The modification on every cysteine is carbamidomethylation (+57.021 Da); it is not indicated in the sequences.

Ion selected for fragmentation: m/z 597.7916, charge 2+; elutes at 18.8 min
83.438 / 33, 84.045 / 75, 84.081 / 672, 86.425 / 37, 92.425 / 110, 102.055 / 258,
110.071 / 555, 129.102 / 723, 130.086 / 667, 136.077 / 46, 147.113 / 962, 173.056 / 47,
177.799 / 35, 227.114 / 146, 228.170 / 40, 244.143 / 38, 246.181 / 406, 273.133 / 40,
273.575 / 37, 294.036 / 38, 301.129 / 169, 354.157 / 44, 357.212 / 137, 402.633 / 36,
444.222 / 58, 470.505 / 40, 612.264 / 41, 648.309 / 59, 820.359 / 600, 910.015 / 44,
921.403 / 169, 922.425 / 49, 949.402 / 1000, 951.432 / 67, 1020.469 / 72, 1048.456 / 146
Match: SRAEGFGDEVK
Assignment confidence: very strong
Close rivals: nothing close
Formula: C50H79N15O19 | Monoisotopic mass: 1193.5677 Da | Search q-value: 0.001 | Measured neutral mass: 1193.569 Da | Stretches of unproven order: S1-R2, A3-E4, G5-F6, G7-D8
Fragment assignments: E-H2O immonium at 84.045 | K-NH3 immonium at 84.081 | E immonium at 102.055 | y1-H2O at 129.102 | y1-NH3 at 130.086 | y1 at 147.113 | internal-GD at 173.056 | b2-NH3 at 227.114 | y2-H2O at 228.170 | b2 at 244.143 | y2 at 246.181 | y3-H2O at 357.212 | b4 at 444.222 | b6 at 648.309 | b8 at 820.359 | a9 at 921.403 | b9 at 949.402 | y9 at 951.432 | a10 at 1020.469 | b10 at 1048.456

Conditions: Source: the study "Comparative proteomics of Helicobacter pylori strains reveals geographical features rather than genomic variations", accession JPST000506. Experimental condition: organism: Helicobacter pylori. Digestion protease: trypsin.